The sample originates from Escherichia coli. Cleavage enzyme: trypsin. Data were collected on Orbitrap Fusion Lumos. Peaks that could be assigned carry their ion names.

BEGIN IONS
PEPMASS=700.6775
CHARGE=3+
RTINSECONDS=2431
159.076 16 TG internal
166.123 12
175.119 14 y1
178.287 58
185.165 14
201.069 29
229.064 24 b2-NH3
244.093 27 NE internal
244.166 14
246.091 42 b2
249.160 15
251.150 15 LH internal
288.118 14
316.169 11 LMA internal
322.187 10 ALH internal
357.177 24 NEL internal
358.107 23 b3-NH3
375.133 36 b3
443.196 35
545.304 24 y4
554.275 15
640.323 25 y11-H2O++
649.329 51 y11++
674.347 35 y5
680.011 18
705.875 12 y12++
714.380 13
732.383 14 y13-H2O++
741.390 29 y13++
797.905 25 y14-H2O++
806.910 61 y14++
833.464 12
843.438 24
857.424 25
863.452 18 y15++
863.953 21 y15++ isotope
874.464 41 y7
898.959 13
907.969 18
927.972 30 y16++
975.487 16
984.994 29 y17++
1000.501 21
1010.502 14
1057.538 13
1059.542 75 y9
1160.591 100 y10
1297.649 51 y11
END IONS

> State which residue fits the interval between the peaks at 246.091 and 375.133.
Difference 129.042, in line with glutamate (E) (residue mass 129.043).

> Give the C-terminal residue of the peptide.
Arginine (R).

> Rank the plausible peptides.
MNELMALHTGQSLEQIER - confident, 99%

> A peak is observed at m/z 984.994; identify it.
The ion y17++ accounts for m/z 984.994: the last 17 residues (NELMALHTGQSLEQIER), charge 2+.